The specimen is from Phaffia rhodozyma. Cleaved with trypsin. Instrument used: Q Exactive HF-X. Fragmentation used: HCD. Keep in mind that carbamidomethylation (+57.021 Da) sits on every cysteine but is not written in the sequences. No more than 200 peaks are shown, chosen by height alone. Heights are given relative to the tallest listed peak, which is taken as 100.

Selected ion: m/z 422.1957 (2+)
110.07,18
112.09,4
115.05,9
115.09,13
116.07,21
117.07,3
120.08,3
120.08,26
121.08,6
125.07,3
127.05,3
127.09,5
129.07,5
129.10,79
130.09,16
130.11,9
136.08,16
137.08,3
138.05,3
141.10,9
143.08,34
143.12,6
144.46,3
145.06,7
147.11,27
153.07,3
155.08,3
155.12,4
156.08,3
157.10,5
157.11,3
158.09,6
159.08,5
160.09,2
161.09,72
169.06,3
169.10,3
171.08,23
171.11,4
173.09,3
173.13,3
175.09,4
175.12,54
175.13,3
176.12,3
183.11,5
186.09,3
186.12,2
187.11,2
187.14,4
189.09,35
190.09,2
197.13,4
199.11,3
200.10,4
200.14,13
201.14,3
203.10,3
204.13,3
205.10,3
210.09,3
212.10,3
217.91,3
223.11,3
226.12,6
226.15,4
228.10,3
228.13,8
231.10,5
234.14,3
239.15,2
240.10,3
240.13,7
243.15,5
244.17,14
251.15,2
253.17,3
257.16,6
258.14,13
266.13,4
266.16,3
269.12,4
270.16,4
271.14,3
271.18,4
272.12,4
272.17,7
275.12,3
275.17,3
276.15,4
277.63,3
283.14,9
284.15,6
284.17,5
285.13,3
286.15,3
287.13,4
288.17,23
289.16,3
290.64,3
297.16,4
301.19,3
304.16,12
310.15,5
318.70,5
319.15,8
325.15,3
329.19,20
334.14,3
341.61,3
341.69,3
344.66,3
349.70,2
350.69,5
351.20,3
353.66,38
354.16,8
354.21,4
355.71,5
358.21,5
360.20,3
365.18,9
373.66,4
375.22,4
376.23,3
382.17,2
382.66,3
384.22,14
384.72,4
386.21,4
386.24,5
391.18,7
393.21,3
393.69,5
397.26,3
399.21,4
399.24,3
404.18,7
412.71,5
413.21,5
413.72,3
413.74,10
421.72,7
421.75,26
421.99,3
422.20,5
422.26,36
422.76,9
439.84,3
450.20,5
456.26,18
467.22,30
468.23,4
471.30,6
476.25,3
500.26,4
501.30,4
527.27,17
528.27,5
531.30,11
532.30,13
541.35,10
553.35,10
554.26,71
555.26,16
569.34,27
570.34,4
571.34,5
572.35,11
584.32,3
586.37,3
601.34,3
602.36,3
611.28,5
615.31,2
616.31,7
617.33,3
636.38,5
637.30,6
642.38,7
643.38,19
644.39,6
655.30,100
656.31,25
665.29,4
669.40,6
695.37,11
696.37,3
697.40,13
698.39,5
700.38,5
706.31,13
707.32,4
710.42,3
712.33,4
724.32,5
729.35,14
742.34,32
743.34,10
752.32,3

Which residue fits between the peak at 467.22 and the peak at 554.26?
They sit 87.04 apart, and that matches serine (S) (residue mass 87.03).

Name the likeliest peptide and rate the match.
TSTSYER, 99%

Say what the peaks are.
112.09 immonium R-NH3, 136.08 immonium Y, 137.08 immonium Y isotope, 157.11 y1-H2O, 158.09 y1-NH3, 161.09 a2, 171.08 b2-H2O, 175.12 y1, 176.12 y1 isotope, 189.09 b2, 190.09 b2 isotope, 272.12 b3-H2O, 277.63 y4^2, 286.15 y2-H2O, 287.13 y2-NH3, 304.16 y2, 319.15 y5-H2O^2, 450.20 y3-NH3, 467.22 y3, 468.23 y3 isotope, 554.26 y4, 555.26 y4 isotope, 637.30 y5-H2O, 655.30 y5, 656.31 y5 isotope, 724.32 y6-H2O, 742.34 y6, 743.34 y6 isotope

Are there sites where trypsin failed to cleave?
No site was missed.

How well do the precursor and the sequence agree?
Computed m/z 422.1958, giving -0.2 ppm error.